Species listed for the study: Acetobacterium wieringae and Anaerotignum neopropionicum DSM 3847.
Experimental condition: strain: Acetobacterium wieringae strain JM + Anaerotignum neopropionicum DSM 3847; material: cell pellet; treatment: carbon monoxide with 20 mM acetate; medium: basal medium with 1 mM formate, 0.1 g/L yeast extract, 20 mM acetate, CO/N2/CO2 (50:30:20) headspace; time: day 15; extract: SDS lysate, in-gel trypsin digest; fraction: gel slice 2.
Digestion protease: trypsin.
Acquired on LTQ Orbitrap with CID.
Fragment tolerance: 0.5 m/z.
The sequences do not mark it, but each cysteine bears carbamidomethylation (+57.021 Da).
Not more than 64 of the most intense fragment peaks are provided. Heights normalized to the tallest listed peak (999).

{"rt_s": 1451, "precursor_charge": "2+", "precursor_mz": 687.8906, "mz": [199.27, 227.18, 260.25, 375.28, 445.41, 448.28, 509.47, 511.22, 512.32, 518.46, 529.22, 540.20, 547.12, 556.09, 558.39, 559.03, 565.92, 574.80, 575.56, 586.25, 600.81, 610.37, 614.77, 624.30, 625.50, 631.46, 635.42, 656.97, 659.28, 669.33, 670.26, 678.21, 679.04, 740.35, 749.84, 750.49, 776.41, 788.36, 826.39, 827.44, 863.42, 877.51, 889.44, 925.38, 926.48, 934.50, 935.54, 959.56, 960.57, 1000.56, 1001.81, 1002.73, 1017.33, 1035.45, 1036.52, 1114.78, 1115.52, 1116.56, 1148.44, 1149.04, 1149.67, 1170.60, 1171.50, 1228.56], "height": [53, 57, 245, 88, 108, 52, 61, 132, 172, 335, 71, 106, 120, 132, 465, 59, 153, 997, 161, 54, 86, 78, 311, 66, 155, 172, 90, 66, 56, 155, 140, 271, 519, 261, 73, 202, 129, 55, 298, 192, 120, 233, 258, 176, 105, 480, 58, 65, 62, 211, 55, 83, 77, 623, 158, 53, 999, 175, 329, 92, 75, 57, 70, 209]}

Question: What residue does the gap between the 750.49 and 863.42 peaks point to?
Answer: The residue mass of leucine or isoleucine (L/I) is 113.08, which matches the gap of 112.93.

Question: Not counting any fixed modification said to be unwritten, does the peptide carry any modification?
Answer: Modifications to report: none.

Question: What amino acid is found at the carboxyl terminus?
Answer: Residue: lysine (K).

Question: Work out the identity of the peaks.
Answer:
| m/z | ion |
|---|---|
| 260.25 | y2 +LK |
| 375.28 | y3 +D |
| 512.32 | y4 +H |
| 625.50 | y5 +L |
| 740.35 | y6 +D |
| 877.51 | y7 +H |
| 934.50 | y8 +G |
| 1035.45 | y9 +T |
| 518.46 | y9++ |
| 1148.44 | y10 +I |
| 574.80 | y10++ |
| 631.46 | y11++ +I |
| 227.18 | b2 +II |
| 635.42 | b6 |
| 750.49 | b7 +D |
| 863.42 | b8 +L |
| 1000.56 | b9 +H |
| 1115.52 | b10 +D |
| 558.39 | b10++ |
| 1228.56 | b11 +L |
| 614.77 | b11++ |
| 565.92 | y10-H2O++ |
| 199.27 | a2 |
| 679.04 | p-H2O++ |
| 935.54 | y8 isotope |
| 1036.52 | y9 isotope |
| 1116.56 | b10 isotope |

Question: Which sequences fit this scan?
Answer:
1. IIITGHDLHDLK - 99%

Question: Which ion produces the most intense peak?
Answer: The ion observed at m/z 1115.52 is b10. It represents the first 10 residues (IIITGHDLHD), charge 1+.

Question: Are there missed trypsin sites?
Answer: Missed sites: 0.

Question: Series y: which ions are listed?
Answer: y2, y3, y4, y5, y6, y7, y8, y9, y10 and y11.